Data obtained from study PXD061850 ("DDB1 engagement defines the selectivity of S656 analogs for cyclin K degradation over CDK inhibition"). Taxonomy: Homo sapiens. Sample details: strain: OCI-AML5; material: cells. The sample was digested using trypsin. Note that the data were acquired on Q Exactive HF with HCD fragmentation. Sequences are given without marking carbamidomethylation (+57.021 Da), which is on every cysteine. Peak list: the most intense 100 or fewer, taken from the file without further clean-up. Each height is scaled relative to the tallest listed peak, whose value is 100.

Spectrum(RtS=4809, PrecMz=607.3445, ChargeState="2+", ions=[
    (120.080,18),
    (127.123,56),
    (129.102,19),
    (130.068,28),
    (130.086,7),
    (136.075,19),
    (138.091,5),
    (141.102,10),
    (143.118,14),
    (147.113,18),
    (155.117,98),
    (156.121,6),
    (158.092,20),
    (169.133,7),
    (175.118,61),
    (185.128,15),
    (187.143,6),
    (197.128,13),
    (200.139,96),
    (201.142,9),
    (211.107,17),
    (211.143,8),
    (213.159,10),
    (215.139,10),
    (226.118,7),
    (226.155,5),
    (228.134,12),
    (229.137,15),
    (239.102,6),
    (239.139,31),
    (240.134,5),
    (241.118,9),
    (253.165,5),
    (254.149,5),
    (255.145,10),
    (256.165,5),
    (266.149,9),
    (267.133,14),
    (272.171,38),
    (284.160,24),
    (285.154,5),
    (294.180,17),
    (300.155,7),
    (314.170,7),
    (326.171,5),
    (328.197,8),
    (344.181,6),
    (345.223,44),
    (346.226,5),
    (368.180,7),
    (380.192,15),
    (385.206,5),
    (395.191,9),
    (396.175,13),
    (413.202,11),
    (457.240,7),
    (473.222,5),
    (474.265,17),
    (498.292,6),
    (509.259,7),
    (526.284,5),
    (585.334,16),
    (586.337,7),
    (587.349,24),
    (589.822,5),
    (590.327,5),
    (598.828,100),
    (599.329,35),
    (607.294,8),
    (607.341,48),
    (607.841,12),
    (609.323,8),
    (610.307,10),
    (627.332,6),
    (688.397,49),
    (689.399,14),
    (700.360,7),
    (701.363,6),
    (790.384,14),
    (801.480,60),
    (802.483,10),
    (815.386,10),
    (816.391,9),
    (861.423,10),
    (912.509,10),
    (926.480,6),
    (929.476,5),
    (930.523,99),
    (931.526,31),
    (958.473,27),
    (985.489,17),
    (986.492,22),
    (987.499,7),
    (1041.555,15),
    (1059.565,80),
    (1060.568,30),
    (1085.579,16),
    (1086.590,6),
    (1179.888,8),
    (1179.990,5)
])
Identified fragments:
175.118 y1 +R
345.223 y3 +GI
474.265 y4 +E
587.349 y5 +L
294.180 y5^2+
688.397 y6 +T
801.480 y7 +L
930.523 y8 +E
1059.565 y9 +E
155.117 b1 +[Delta:H(2)C(2)]-K
284.160 b2 +E
413.202 b3 +E
526.284 b4 +L
627.332 b5 +T
314.170 b5^2+
926.480 b8 +LEG
158.092 y1-NH3
328.197 y3-NH3
457.240 y4-NH3
912.509 y8-H2O
1041.555 y9-H2O
266.149 b2-H2O
267.133 b2-NH3
395.191 b3-H2O
396.175 b3-NH3
509.259 b4-NH3
609.323 b5-H2O
610.307 b5-NH3
127.123 a1
256.165 a2
385.206 a3
498.292 a4
598.828 precursor-NH3^2+
607.341 precursor^2+
187.143 internal LT-CO
197.128 internal LT-H2O
215.139 internal LT
300.155 internal LEG
326.171 internal ELT-H2O
344.181 internal ELT
473.222 internal EELT
156.121 b1 isotope
346.226 y3 isotope
599.329 precursor-NH3^2+ isotope
607.841 precursor^2+ isotope
689.399 y6 isotope
802.483 y7 isotope
931.526 y8 isotope
1060.568 y9 isotope
Sequence: [Delta:H(2)C(2)]-KEELTLEGIR - 90%
Theoretical neutral mass: 1212.6714 Da; Precursor error: +2.5 ppm; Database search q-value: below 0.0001; Protein: Eukaryotic initiation factor 4A-I (EIF4A1, P60842); Residues: 238-247; Taxon: Homo sapiens; Precursor neutral mass: 1212.674 Da